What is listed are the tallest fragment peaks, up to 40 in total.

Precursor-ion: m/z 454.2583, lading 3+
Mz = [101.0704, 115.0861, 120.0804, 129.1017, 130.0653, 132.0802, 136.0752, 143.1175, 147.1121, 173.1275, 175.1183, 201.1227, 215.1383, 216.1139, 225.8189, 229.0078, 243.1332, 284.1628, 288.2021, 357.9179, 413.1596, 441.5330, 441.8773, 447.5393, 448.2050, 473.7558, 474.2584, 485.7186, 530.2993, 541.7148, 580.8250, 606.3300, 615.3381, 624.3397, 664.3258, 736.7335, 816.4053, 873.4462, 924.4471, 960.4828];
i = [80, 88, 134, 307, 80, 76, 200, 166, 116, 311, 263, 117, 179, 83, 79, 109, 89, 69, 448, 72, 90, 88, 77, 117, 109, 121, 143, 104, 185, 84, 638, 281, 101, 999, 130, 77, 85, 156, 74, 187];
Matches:
1) LSTLLMREEIR (99%)
Modified residues: none; Explained intensity: 54%; Source protein: PTS fructose transporter subunit IIA (BATR1942_04965, A0ABM5LVH5); Location: 120-130; Taxon: Bacillus atrophaeus; Observed mass: 1359.753 Da
Matched peaks: 624.3397 y10++, 580.8250 y9++, 288.2021 y2+, 173.1275 a2+, 175.1183 y1+, 530.2993 y8++, 215.1383 int. TL, 474.2584 y7++ iso1, 473.7558 y7++, 201.1227 b2+, 615.3381 y10-H2O++, 243.1332 int. EI, 816.4053 y6-NH3+, 284.1628 b3-H2O+

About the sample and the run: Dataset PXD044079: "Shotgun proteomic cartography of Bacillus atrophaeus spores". The sample was prepared from Bacillus atrophaeus ATCC 9372. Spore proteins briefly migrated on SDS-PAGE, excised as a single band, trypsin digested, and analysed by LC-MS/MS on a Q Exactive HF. Conditions of this sample: strain: ATCC 9372; material: spores; extract: SDS-PAGE single band, trypsin digest. The protease used was trypsin. Note that the instrument was Q Exactive HF.